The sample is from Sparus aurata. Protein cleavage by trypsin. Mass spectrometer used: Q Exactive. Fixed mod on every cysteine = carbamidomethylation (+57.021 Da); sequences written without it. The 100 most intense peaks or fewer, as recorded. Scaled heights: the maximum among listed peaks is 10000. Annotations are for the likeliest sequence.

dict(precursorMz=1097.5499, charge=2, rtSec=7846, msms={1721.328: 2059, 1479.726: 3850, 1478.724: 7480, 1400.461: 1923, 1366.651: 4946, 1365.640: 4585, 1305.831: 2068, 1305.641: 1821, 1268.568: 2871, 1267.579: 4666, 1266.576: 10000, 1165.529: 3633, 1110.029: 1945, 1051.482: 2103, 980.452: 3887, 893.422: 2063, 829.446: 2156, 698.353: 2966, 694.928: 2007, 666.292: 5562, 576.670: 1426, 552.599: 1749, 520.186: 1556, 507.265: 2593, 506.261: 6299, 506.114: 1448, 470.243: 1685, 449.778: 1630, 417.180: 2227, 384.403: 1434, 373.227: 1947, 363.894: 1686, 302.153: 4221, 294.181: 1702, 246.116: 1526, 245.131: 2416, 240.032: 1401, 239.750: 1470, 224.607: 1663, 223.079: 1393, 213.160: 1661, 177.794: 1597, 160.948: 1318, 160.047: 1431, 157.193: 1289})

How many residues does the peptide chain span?
Residue count: 21.

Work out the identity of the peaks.
294.181 [y2 +FK]; 506.261 [y4 +PD]; 666.292 [y5 +C]; 893.422 [y8 +GGI]; 980.452 [y9 +S]; 1051.482 [y10 +A]; 1165.529 [y11 +N]; 1266.576 [y12 +T]; 1365.640 [y13 +V]; 1478.724 [y14 +L]; 245.131 [b2 +LM]; 302.153 [b3 +G]; 829.446 [b8]; 698.353 [b7-H2O]; 213.160 [internal-VL]; 417.180 [internal-MGVE]; 520.186 [internal-CPDF]; 507.265 [y4 13C]; 1267.579 [y12 13C]; 1366.651 [y13 13C]; 1479.726 [y14 13C]

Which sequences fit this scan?
LMGVESVLVTNASGGICPDFK (99%)

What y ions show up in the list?
y2, y4, y5, y8, y9, y10, y11, y12, y13 and y14.

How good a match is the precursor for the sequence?
The calculated m/z equals 1097.5478; accordingly, the error equals +1.9 ppm.

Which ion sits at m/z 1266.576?
Identity of m/z 1266.576: y12 - the last 12 residues (TNASGGICPDFK), charge 1+.

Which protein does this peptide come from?
Purine nucleoside phosphorylase (pnp4b, A0A671UJG9), residues 106 to 126.